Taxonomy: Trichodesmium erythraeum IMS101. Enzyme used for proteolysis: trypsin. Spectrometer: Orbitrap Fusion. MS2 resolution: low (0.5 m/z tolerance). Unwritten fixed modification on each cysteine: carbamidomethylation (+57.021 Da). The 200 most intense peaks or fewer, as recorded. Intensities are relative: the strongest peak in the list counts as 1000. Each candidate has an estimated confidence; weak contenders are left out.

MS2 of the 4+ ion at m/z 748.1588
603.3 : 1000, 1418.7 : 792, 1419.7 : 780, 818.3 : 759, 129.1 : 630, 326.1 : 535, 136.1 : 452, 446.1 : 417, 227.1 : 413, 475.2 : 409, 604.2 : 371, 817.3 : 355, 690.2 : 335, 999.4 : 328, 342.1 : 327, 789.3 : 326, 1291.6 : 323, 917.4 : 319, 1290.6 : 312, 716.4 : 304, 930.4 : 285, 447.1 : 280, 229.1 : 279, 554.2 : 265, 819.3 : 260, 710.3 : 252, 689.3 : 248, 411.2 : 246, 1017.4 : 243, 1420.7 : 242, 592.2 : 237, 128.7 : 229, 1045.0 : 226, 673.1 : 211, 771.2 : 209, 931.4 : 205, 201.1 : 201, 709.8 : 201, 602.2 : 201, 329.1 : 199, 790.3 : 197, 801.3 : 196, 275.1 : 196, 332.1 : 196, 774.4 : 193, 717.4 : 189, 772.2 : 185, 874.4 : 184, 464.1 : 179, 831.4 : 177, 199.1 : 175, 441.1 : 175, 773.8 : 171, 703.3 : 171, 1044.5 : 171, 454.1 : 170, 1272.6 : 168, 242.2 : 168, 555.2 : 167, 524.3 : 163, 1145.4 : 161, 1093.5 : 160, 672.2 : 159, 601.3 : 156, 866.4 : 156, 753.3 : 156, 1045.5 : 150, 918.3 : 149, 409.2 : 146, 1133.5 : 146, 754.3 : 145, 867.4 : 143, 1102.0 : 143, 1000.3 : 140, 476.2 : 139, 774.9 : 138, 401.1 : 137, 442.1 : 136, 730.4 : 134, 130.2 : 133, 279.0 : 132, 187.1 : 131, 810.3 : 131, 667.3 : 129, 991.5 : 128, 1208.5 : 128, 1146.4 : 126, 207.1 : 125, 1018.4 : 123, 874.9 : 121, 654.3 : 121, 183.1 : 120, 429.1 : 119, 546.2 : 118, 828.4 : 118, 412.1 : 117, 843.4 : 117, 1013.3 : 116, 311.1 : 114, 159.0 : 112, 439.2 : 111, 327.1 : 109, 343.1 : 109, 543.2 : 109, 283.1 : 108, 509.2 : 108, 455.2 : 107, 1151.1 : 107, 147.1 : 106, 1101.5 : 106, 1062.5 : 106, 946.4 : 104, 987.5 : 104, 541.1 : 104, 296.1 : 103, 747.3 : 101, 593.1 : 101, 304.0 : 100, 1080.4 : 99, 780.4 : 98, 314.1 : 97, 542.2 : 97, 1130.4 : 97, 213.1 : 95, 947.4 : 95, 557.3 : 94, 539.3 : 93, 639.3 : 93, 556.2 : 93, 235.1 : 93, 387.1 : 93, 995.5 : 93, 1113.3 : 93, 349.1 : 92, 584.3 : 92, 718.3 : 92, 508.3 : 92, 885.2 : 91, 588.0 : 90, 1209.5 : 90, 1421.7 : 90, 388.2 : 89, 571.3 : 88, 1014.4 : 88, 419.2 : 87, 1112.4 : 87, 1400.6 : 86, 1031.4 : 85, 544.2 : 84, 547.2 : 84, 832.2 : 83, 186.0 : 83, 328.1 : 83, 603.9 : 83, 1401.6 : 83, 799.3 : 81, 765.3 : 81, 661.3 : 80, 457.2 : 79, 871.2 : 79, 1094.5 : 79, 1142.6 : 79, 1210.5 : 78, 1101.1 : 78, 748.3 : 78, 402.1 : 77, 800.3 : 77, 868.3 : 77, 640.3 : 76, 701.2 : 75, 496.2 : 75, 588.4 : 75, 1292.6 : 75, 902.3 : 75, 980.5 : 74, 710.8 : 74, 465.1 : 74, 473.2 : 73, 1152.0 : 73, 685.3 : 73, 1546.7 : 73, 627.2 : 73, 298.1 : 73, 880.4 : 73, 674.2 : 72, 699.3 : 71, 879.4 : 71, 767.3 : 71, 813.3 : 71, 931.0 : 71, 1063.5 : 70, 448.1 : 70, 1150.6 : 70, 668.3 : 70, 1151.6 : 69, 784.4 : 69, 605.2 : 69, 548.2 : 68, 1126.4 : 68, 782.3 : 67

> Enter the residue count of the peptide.
It has 27 residues.

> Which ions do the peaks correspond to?
147.1 (y1); 275.1 (y2); 475.2 (y4); 546.2 (y5); 603.3 (y6); 716.4 (y7); 817.3 (y8); 946.4 (y9); 1093.5 (y10); 1208.5 (y11); 661.3 (y12^2); 1418.7 (y13); 709.8 (y13^2); 1546.7 (y14); 773.8 (y14^2); 930.4 (y17^2); 1044.5 (y19^2); 1101.1 (y20^2); 1150.6 (y21^2); 186.0 (b2); 349.1 (b3); 464.1 (b4); 690.2 (b6); 789.3 (b7); 902.3 (b8); 1017.4 (b9); 1130.4 (b10); 129.1 (y1-18); 457.2 (y4-18); 699.3 (y7-17); 332.1 (b3-17); 446.1 (b4-18); 543.2 (b5-18); 672.2 (b6-18); 673.1 (b6-17); 999.4 (b9-18); 1112.4 (b10-18); 136.1 (immonium Y); 465.1 (b4 isotope); 476.2 (y4 isotope); 674.2 (b6-17 isotope); 790.3 (b7 isotope); 1018.4 (b9 isotope); 1094.5 (y10 isotope); 1209.5 (y11 isotope); 1419.7 (y13 isotope)

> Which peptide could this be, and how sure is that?
QGYDPEVIDLISLKPLDFETIGASIKK - 0.99